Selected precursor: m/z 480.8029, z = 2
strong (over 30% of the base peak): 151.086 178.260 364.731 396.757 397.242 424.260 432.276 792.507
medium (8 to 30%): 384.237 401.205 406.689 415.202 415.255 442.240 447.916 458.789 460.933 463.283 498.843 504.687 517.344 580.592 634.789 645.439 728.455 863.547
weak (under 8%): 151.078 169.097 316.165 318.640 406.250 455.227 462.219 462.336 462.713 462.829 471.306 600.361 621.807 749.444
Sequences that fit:
1. PAFKRKTL, very high, 99%
Calculated monoisotopic mass: 959.5916 Da
Precursor error: -0.4 ppm
Backbone bonds with an ion: 7 of 7
Precursor neutral mass: 959.591 Da
Ions assigned: 151.086: b2-H2O | 169.097: b2 | 316.165: b3 | 364.731: b6(2+) | 396.757: y6(2+) | 406.250: b7-H2O(2+) | 415.255: b7(2+) | 432.276: y7(2+) | 517.344: y4 | 600.361: b5 | 645.439: y5 | 728.455: b6 | 792.507: y6 | 863.547: y7

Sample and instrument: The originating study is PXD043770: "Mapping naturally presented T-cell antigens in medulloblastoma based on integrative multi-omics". Sample: Homo sapiens. The peptides were not produced by a protease digestion step. Mass spectrometer Orbitrap Fusion Lumos, fragmentation CID.